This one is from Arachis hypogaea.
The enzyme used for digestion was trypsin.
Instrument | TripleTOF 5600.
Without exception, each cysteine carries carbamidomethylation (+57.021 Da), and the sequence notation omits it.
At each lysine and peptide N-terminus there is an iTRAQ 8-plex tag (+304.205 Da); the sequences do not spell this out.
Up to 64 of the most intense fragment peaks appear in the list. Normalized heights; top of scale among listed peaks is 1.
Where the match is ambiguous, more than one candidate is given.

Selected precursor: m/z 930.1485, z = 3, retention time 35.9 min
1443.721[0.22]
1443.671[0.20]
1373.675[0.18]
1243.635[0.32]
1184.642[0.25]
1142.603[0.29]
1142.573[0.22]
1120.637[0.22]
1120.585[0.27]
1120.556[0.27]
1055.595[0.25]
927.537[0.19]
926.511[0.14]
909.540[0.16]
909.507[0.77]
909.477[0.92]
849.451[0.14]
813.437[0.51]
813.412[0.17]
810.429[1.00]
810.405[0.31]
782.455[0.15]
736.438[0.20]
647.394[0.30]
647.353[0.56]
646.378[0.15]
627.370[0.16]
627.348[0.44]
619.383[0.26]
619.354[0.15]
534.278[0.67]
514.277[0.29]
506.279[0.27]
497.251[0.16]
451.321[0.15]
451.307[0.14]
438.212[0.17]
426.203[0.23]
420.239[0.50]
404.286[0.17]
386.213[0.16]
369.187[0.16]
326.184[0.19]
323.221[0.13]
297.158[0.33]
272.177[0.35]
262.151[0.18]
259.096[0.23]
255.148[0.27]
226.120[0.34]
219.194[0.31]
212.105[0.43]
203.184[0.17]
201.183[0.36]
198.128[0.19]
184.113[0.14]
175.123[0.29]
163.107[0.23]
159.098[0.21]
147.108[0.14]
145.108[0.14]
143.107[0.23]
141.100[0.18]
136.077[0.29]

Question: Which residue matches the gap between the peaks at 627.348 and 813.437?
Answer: The gap equals 186.089 and corresponds to tryptophan (W), which has a residue mass of 186.079.

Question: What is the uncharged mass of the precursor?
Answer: 2787.424 Da, which is the difference m/z − 1.00728 multiplied by 3.

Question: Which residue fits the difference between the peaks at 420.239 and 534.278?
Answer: Peak-to-peak difference 114.039; matches asparagine (N), residue mass 114.043.

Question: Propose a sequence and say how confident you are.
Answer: DNLYVPNPQAETSEIWIQNPR - near certain, 99%

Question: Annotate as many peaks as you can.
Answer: [(136.077, "immonium Y"), (255.148, "y2-NH3"), (297.158, "internal PQA"), (369.187, "y3-NH3"), (386.213, "y3"), (420.239, "b1"), (497.251, "y4-NH3"), (506.279, "a2"), (514.277, "y4"), (534.278, "b2"), (619.383, "a3"), (627.348, "y5"), (810.429, "b4"), (813.437, "y6"), (909.507, "b5"), (926.511, "y7"), (1120.585, "b7"), (1142.603, "y9"), (1243.635, "y10"), (1443.721, "y12")]

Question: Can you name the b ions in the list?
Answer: b1, b2, b4, b5 and b7.

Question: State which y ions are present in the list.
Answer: y3, y4, y5, y6, y7, y9, y10 and y12.

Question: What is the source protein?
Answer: GBF-interacting protein 1 N-terminal domain-containing protein (DS421_19g647170, A0A6B9V6C6), residues 799 to 819 (other genes whose proteins hold it: 2).